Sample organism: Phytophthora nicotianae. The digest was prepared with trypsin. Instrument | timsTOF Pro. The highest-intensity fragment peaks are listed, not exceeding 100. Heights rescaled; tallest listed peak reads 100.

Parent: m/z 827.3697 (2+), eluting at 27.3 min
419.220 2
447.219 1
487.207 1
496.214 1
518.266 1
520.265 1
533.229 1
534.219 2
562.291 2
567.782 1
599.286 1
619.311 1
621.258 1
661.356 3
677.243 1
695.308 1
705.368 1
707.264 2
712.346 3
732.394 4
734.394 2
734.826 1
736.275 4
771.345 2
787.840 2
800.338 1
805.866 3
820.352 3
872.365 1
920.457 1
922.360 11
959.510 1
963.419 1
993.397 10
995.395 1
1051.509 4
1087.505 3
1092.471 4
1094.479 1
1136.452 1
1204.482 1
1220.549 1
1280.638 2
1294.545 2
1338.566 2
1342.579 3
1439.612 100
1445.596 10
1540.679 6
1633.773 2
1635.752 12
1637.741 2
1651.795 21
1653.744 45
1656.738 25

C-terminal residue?
R, that is, arginine.

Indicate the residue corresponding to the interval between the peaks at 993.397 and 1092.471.
The spacing comes out at 99.074. That corresponds to valine (V), residue mass 99.068.

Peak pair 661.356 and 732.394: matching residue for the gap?
The observed gap, 71.038, agrees with the residue mass of alanine (A), 71.037.

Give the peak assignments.
PSYVA internal = 518.266, y4+ = 534.219, b5+ = 562.291, y5+ = 621.258, b6+ = 661.356, b7+ = 732.394, y6+ = 736.275, y7+ = 922.360, y8+ = 993.397, y9+ = 1092.471, y11+ = 1342.579, y12+ = 1439.612, y13+ = 1540.679, precursor+ = 1653.744

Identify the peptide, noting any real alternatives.
1. ITPSYVAWDSN(deam)DER	probable

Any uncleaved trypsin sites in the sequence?
Count: 0.